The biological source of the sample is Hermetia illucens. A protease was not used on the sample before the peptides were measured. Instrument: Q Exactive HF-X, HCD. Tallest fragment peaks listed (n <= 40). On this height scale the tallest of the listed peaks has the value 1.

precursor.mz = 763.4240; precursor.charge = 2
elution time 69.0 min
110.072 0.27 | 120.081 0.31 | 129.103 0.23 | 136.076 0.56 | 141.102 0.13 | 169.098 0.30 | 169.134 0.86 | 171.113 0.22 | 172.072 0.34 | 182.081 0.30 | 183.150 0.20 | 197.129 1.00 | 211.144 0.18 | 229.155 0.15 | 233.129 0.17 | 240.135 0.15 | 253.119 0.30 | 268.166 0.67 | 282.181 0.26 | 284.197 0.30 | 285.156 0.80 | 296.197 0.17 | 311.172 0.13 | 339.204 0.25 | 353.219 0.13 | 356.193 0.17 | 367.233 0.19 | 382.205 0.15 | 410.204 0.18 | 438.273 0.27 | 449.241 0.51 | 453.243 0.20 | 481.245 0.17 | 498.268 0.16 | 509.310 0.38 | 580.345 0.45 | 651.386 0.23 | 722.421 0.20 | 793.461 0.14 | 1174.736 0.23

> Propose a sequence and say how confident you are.
NGIAAAPVVAAAAPVAY, probability 0.99

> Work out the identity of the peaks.
* 136.076 = imm(Y)
* 172.072 = b2
* 182.081 = y1
* 240.135 = internal AAP
* 253.119 = y2
* 268.166 = internal APV
* 285.156 = b3
* 296.197 = internal PVV
* 311.172 = internal AAAP
* 339.204 = internal AAPV
* 356.193 = b4
* 367.233 = internal APVV
* 410.204 = b5-17
* 438.273 = internal PVVAA
* 449.241 = y4
* 481.245 = b6-17
* 498.268 = b6
* 509.310 = internal PVVAAA
* 793.461 = b9